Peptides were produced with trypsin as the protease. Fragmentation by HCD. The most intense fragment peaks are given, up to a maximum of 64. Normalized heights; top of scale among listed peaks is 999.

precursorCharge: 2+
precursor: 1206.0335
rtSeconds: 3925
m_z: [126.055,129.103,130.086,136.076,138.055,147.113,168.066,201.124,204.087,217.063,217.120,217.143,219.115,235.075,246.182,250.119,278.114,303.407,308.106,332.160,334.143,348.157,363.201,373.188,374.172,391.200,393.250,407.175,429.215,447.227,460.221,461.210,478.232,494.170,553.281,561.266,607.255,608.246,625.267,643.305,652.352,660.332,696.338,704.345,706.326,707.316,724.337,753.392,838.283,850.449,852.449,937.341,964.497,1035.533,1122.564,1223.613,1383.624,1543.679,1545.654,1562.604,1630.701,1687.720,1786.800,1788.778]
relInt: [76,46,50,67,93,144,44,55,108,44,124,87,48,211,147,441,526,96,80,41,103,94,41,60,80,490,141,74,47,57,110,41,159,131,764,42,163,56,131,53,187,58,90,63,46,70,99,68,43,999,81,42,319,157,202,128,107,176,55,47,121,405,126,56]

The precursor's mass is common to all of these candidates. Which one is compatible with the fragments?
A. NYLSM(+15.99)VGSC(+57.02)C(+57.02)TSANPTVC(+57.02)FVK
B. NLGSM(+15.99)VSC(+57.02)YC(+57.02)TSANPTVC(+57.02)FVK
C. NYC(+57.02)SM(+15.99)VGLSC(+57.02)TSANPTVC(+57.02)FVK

Selected: A, NYLSM(+15.99)VGSC(+57.02)C(+57.02)TSANPTVC(+57.02)FVK. b and y ions with a match: 20 for A, 12 for B and 13 for C.

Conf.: 99%
Ion assignments: [(129.103, "y1-H2O"), (130.086, "y1-NH3"), (136.076, "imm(Y)"), (147.113, "y1"), (201.124, "internal LS"), (217.063, "internal SM(+15.99)-H2O"), (235.075, "internal SM(+15.99)"), (246.182, "y2"), (250.119, "a2"), (278.114, "b2"), (308.106, "internal C(+57.02)F"), (334.143, "internal SM(+15.99)V"), (348.157, "internal LSM(+15.99)"), (363.201, "a3"), (373.188, "b3-H2O"), (374.172, "b3-NH3"), (391.200, "b3"), (393.250, "y3"), (407.175, "internal VC(+57.02)F"), (447.227, "internal LSM(+15.99)V"), (460.221, "b4-H2O"), (461.210, "b4-NH3"), (478.232, "b4"), (553.281, "y4"), (561.266, "b5-CH4SO"), (607.255, "b5-H2O"), (608.246, "b5-NH3"), (625.267, "b5"), (652.352, "y5"), (696.338, "a6"), (704.345, "internal PTVC(+57.02)FV"), (706.326, "b6-H2O"), (707.316, "b6-NH3"), (724.337, "b6"), (753.392, "y6"), (850.449, "y7"), (964.497, "y8"), (1035.533, "y9"), (1122.564, "y10"), (1223.613, "y11"), (1543.679, "y13"), (1630.701, "y14"), (1687.720, "y15"), (1786.800, "y16")]